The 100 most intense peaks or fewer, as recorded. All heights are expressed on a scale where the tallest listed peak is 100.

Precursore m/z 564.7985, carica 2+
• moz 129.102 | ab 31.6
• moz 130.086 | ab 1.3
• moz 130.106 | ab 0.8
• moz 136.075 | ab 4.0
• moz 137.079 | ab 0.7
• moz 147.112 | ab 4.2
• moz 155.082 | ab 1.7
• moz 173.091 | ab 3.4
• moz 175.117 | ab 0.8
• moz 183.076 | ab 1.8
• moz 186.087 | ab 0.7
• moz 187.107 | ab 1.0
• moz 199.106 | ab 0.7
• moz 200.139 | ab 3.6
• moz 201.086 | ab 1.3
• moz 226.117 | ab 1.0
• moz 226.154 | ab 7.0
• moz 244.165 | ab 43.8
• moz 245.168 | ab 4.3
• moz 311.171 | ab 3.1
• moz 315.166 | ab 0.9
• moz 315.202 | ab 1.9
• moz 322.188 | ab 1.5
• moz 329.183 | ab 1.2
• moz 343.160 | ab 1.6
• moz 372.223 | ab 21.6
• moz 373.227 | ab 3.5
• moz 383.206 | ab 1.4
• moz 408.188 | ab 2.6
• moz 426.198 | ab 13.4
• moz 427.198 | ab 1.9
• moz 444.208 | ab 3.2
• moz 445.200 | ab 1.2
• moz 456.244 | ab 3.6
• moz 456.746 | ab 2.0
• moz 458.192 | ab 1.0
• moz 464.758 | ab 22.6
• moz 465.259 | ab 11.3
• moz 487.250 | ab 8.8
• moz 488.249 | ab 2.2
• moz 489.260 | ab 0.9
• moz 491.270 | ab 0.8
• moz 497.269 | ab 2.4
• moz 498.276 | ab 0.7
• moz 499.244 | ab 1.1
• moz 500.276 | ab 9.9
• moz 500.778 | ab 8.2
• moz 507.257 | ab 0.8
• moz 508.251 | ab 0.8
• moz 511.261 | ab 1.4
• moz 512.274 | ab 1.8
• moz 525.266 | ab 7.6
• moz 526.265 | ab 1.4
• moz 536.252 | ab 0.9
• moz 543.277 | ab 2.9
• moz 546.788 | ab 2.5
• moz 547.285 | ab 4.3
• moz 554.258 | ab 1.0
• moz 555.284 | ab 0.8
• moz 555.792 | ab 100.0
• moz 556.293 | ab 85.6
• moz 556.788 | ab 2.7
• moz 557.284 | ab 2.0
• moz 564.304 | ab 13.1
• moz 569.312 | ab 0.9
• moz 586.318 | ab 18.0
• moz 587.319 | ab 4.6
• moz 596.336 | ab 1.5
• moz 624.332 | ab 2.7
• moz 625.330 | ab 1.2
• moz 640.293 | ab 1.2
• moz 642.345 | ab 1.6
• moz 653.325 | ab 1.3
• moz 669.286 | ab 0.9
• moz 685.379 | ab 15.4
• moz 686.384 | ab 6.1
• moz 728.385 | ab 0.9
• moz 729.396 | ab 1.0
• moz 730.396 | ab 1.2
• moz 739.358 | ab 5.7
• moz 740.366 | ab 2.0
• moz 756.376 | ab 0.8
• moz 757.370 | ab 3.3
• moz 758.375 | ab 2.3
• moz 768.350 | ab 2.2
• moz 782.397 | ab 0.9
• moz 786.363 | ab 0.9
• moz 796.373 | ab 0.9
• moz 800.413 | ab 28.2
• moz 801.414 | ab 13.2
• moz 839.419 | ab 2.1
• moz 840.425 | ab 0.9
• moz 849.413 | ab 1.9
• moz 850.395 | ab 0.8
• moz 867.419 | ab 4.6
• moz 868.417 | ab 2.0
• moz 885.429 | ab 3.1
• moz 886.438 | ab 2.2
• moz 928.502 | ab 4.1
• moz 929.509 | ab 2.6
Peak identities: 129.102 y1-H2O, 130.086 y1-NH3, 130.106 y1-H2O iso1, 147.112 y1, 173.091 a2, 183.076 b2-H2O, 200.139 int(AK), 201.086 b2, 226.117 int(GAP), 226.154 y2-H2O, 244.165 y2, 245.168 y2 iso1, 311.171 b3-H2O, 315.166 int(AKD), 315.202 y3, 329.183 b3, 343.160 int(VDGA), 372.223 y4, 373.227 y4 iso1, 426.198 b4-H2O, 427.198 b4-H2O iso1, 444.208 b4, 456.244 y9-NH3²⁺, 456.746 y9-NH3²⁺ iso1, 464.758 y9²⁺, 465.259 y9²⁺ iso1, 487.250 y5, 488.249 y5 iso1, 491.270 y10-H2O²⁺, 500.276 y10²⁺, 500.778 y10²⁺ iso1, 525.266 b5-H2O, 526.265 b5-H2O iso1, 543.277 b5, 555.792 parent-H2O²⁺, 556.293 parent-H2O²⁺ iso1, 586.318 y6, 587.319 y6 iso1, 624.332 b6-H2O, 625.330 b6-H2O iso1, 642.345 b6, 739.358 b7-H2O, 740.366 b7-H2O iso1, 757.370 b7, 758.375 b7 iso1, 782.397 y8-H2O, 800.413 y8, 801.414 y8 iso1, 867.419 b9-H2O, 868.417 b9-H2O iso1, 885.429 b9, 886.438 b9 iso1, 928.502 y9, 929.509 y9 iso1
Best candidate: EAKDVVDGAPK (almost certain)
Modified residues: none
Elemental formula: C48H81N13O18
Monoisotopic mass: 1127.5823 Da
Backbone bonds with an ion: 10 of 10
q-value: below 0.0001
Precursor neutral mass: 1127.582 Da
Residues whose order the peaks leave open: none

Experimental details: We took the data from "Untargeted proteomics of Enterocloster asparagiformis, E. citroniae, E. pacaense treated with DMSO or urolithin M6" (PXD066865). Recorded for this sample: material: cell lysate; treatment: vehicle (DMSO); time: 4 h. The proteins had been digested by trypsin. Acquired on Orbitrap Fusion.